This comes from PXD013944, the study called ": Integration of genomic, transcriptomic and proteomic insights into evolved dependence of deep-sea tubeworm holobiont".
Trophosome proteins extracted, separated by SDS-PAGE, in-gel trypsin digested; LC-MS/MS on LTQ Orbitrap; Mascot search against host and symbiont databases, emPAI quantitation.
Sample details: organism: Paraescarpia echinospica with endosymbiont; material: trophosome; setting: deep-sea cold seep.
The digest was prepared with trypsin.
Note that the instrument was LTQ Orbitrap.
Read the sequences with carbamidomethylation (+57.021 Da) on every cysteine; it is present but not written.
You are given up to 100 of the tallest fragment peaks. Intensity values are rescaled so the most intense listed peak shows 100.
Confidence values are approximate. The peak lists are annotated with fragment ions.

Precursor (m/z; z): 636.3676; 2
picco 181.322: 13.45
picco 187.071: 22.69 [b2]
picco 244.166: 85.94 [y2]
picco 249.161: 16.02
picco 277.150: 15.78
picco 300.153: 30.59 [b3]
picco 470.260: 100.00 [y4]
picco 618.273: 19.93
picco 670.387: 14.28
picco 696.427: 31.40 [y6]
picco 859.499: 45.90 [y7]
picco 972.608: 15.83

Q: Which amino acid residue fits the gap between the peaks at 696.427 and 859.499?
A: The gap is 163.072, which matches tyrosine (Y), residue mass 163.063.

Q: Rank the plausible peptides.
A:
1. EGLLYLIPEPK, 99%

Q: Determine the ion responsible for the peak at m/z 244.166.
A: That peak, m/z 244.166, is y2: the last 2 residues (PK), charge 1+.

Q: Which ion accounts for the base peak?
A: m/z 470.260 represents y4, namely the last 4 residues (PEPK), charge 1+.

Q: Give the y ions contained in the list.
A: y2, y4, y6 and y7.